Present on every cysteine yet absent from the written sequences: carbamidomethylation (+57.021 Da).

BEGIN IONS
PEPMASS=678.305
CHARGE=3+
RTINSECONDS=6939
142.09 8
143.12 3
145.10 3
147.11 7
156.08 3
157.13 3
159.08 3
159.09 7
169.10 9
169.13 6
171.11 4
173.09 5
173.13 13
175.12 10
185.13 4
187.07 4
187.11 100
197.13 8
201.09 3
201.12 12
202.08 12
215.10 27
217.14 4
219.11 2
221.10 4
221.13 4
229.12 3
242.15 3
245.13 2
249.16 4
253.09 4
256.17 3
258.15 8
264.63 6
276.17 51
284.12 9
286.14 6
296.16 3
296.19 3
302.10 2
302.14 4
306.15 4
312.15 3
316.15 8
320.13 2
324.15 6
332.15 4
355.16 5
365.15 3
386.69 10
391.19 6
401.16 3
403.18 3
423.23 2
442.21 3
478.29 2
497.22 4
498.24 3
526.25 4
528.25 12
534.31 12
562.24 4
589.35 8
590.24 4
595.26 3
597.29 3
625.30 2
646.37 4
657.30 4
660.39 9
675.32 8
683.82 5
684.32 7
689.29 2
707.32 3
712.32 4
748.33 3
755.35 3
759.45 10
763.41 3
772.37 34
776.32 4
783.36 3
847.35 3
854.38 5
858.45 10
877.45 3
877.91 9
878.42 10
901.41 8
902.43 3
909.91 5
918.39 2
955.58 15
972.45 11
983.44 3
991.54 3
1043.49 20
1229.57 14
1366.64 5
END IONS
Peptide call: DVSAFM(ox)HWAAEPFHDTR, probability 99%
Formula: C91H125N25O27S
Calculated mass: 2031.8897 Da
Matched intensity: 57%
Bond coverage: 13 of 16
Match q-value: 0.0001
Organism: Caenorhabditis elegans
What each peak is:
175.12  y1
276.17  y2
391.19  y3
528.25  y4
264.63  y4++
675.32  y5
772.37  y6
386.69  y6++
901.41  y7
972.45  y8
1043.49  y9
1229.57  y10
1366.64  y11
683.82  y11++
909.91  y15++
215.10  b2
302.14  b3
755.35  y6-NH3
442.21  y7-H2O++
748.33  y12-H2O++
877.91  y15-CH4SO++
284.12  b3-H2O
355.16  b4-H2O
187.11  a2
159.08  int. SA
173.09  int. AE-CO
201.09  int. AE
219.11  int. AF
253.09  int. HD
258.15  int. VSA
306.15  int. SAF
324.15  int. HW
497.22  int. PFHD
159.09  imm W
684.32  y11++ 13C

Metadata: The study's record names Caenorhabditis elegans and Homo sapiens. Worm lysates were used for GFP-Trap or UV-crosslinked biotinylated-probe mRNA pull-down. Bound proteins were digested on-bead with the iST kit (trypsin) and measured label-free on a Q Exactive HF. Digest: trypsin. Instrument = Q Exactive HF; fragmentation = HCD.